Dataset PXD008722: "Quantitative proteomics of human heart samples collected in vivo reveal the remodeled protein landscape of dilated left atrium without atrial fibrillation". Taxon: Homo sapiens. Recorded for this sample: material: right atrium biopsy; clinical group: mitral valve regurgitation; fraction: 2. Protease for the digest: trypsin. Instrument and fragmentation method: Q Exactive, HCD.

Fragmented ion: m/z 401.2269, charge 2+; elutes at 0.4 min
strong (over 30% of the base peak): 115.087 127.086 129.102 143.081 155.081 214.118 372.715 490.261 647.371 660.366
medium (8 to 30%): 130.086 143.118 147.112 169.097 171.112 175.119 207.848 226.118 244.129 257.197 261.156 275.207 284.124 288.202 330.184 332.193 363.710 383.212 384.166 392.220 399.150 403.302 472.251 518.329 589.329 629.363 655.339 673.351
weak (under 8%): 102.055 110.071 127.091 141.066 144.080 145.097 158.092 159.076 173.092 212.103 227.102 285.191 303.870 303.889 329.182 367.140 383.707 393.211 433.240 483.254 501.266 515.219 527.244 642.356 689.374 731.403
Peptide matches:
  GPEDKKK (confidence 0.99)
Formula: C34H60N10O12
Calculated mass: 800.4392 Da
Precursor error: +0.0 ppm
Bonds covered: 6 of 6
Protein match: ATP synthase F(1) complex subunit gamma, mitochondrial (ATP5F1C, P36542)
Protein positions: 84-90
Species: Homo sapiens
Precursor neutral mass: 800.439 Da
Marked peaks:
102.055,E immonium
127.086,a2
129.102,y1-H2O
130.086,y1-NH3
147.112,y1
155.081,b2
257.197,y2-H2O
275.207,y2
284.124,b3
363.710,y6-H2O^2
372.715,y6^2
392.220,precursor-H2O^2
399.150,b4
403.302,y3
501.266,internal-EDKK
518.329,y4
527.244,b5
629.363,y5-H2O
647.371,y5
655.339,b6
Probable co-eluting peptide: AAAVGTANK, charge 2, m/z 401.72; its peaks: b2 143.081, b3 214.118, y2 261.156, y3 332.193, y4 433.240, y5 490.261, y6 589.329, y7 660.366, y8 731.403